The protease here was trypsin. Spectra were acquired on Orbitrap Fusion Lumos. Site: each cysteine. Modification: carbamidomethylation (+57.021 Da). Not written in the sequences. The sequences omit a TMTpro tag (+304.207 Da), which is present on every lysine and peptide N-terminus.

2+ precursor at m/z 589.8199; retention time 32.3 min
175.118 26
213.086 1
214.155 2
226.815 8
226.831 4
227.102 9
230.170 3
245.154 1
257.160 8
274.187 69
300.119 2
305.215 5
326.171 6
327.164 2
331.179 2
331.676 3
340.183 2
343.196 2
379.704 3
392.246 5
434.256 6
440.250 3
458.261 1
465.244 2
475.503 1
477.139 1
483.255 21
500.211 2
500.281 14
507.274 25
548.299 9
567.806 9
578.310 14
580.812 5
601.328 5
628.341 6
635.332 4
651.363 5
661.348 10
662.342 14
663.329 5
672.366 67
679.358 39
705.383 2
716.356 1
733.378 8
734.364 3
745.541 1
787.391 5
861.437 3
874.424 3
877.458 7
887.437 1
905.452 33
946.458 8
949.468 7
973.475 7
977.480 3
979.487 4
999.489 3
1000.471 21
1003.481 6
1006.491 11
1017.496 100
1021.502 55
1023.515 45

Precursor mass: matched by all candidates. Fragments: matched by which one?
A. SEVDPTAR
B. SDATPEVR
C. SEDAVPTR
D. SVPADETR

The answer is B.

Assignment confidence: 0.99
Marked peaks:
m/z 175.118: y1
m/z 227.102: internal-PE
m/z 257.160: y2-17
m/z 274.187: y2
m/z 305.215: tag ion
m/z 326.171: internal-PEV
m/z 392.246: b1
m/z 483.255: y4-17
m/z 500.281: y4
m/z 507.274: b2
m/z 578.310: b3
m/z 580.812: precursor-18^2
m/z 601.328: y5
m/z 651.363: a4
m/z 661.348: b4-18
m/z 672.366: y6
m/z 679.358: b4
m/z 787.391: y7
m/z 877.458: a6
m/z 887.437: b6-18
m/z 905.452: b6